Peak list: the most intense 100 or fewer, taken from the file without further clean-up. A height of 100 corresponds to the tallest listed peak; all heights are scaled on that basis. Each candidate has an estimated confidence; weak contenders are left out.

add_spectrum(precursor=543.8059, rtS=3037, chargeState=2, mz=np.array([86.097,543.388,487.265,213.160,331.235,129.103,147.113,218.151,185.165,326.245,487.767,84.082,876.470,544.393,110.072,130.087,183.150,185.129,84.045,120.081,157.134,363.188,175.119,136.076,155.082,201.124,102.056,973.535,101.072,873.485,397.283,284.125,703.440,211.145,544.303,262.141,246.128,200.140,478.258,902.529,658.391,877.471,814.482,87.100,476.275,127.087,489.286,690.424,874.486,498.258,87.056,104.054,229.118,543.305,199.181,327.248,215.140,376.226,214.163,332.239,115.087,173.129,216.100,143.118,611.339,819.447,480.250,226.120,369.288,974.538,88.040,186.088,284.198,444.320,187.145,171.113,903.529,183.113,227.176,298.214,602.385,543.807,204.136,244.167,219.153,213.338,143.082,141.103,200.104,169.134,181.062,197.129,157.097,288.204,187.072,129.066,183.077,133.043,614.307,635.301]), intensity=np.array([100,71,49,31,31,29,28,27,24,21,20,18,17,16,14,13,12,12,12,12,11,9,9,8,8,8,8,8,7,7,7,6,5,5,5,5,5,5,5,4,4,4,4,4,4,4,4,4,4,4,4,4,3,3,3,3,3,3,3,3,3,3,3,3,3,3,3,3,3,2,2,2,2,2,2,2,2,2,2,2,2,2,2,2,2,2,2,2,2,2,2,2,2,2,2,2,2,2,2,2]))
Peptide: LPGETLITDK - 99%
Mods: none; Backbone bonds with an ion: 8 of 9; Organism: Homo sapiens; Residues the ladder does not order: E4-T5
Interpreted peaks: 84.045: immonium E-18, 84.082: immonium K-17, 86.097: immonium L/I, 87.100: immonium L/I isotope, 88.040: immonium D, 102.056: immonium E, 129.103: y1-18, 130.087: y1-17, 147.113: y1, 183.150: a2, 211.145: b2, 262.141: y2, 284.125: internal PGE, 363.188: y3, 476.275: y4, 478.258: y9-18^2+, 480.250: b5-18, 487.265: y9^2+, 487.767: y9^2+ isotope, 498.258: b5, 543.807: precursor^2+, 611.339: b6, 819.447: y7, 876.470: y8, 877.471: y8 isotope

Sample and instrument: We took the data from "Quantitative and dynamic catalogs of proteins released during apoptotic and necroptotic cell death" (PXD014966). The material is from Homo sapiens. Sample conditions: time: 1 h; method: label-free. Enzyme: trypsin. Fragmentation was carried out by HCD.